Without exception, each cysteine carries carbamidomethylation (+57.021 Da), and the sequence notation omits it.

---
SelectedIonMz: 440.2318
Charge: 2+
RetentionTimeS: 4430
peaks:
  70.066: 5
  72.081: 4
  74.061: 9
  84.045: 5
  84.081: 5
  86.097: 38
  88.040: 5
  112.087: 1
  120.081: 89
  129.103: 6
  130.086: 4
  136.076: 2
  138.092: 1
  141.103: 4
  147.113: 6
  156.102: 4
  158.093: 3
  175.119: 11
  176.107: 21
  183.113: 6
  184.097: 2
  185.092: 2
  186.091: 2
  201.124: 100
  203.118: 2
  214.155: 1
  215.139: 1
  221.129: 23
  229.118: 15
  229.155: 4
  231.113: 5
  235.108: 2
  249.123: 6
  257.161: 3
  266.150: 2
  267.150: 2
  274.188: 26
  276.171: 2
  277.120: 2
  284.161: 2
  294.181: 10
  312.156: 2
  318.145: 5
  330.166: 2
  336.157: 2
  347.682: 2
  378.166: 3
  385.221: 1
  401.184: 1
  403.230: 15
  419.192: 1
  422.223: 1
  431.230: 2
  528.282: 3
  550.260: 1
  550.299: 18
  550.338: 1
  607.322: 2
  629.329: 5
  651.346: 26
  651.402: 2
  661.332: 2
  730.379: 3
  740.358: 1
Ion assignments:
mz,ion
175.12,y1 +R
274.19,y2 +V
403.23,y3 +E
550.30,y4 +F
651.35,y5 +T
229.12,b2 +DL
330.17,b3 +T
158.09,y1-NH3
257.16,y2-NH3
385.22,y3-H2O
312.16,b3-H2O
88.04,a1
201.12,a2
431.23,p-H2O++
215.14,internal LT
221.13,internal TF-CO
231.11,internal TF-H2O
249.12,internal TF
277.12,internal FE
378.17,internal TFE
72.08,immonium V
74.06,immonium T
84.05,immonium E-H2O
86.10,immonium L/I
112.09,immonium R-NH3
120.08,immonium F
Best hit: DLTFEVR
Match probability: 0.95
Alternatives: none
Molecular formula: C39H62N10O13
Calculated monoisotopic mass: 878.4498 Da
Bond coverage: 5 of 6
Taxon: Dicentrarchus labrax
Precursor neutral mass: 878.449 Da
Residues whose order the peaks leave open: D1-L2

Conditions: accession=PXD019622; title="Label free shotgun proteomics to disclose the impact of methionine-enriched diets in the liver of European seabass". Sample from Dicentrarchus labrax. Recorded for this sample: material: liver; time: 85 days of feeding. The digest was prepared with trypsin. Instrument for these spectra: Q Exactive.